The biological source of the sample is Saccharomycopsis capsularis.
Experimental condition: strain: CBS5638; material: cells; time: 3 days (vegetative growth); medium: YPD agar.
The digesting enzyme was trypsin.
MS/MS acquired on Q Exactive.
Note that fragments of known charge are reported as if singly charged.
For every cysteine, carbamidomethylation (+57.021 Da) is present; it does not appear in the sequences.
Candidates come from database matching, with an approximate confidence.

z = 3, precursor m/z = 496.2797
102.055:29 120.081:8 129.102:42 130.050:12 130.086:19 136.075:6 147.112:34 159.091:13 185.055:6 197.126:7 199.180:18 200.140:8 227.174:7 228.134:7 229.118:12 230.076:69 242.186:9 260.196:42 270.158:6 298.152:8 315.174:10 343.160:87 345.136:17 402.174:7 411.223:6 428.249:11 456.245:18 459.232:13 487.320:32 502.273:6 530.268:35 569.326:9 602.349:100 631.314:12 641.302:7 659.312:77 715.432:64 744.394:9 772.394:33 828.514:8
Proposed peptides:
  KWSGAELIDNILK, probability 99%
Modified residues: none; Elemental formula: C68H111N17O20; Calculated mass: 1485.8191 Da; Matched intensity: 90%; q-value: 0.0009; From protein: Isocitrate lyase (DASC09_003340, A0AAV5QE71); Residues: 510-522; Observed mass: 1485.817 Da; Cleavage: one end was not made by the enzyme; Order not fixed by the main ion series: K1-G4, N10-I11
Fragment ions: immonium E = 102.06; y1-18 = 129.10; y1-17 = 130.09; y1 = 147.11; immonium W = 159.09; LI-28 internal = 199.18; NI-28 internal = 200.14; LI internal = 227.17; NI internal = 228.13; ID internal = 229.12; DN internal = 230.08; y2-18 = 242.19; y2 = 260.20; b2-17 = 298.15; IDN internal = 343.16; SGAE internal = 345.14; WSGA internal = 402.17; LIDN internal = 456.25; b4 = 459.23; y4 = 487.32; a5 = 502.27; b5 = 530.27; y5 = 602.35; a6 = 631.31; b6-18 = 641.30; b6 = 659.31; y6 = 715.43; b7 = 772.39; y7 = 828.51